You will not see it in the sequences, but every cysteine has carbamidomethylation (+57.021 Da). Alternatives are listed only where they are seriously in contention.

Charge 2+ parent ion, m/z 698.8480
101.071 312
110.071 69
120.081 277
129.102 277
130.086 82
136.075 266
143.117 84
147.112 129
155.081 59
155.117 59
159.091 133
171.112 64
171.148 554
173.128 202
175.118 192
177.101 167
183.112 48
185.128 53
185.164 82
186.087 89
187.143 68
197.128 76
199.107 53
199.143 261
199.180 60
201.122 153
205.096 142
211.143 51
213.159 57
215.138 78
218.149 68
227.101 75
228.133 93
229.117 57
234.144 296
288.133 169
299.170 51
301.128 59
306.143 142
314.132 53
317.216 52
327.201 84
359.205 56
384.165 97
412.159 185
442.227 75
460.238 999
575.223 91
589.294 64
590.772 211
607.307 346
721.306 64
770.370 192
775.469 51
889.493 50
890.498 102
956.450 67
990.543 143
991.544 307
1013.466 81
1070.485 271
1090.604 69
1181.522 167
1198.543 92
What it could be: {"VVQGGWYFPESK": "firm"}
Modifications: none
Formula: C67H93N15O18
Theoretical neutral mass: 1395.6823 Da
Intensity explained: 62%
Bond coverage: 9 of 11
Order not shown by the fragments: P9-E10
Fragment ions: 147.112 (y1); 234.144 (y2); 460.238 (y4); 607.307 (y5); 770.370 (y6); 956.450 (y7); 1013.466 (y8); 1070.485 (y9); 1198.543 (y10); 199.143 (b2); 327.201 (b3); 129.102 (y1-H2O); 130.086 (y1-NH3); 442.227 (y4-H2O); 589.294 (y5-H2O); 1181.522 (y10-NH3); 590.772 (y10-H2O^2); 171.148 (a2); 186.087 (int. QG); 199.107 (int. PE-CO); 227.101 (int. PE); 228.133 (int. VQ); 301.128 (int. GGW); 314.132 (int. PES); 101.071 (imm(Q)); 120.081 (imm(F)); 136.075 (imm(Y)); 159.091 (imm(W))

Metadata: Proteins were cut into peptides with trypsin.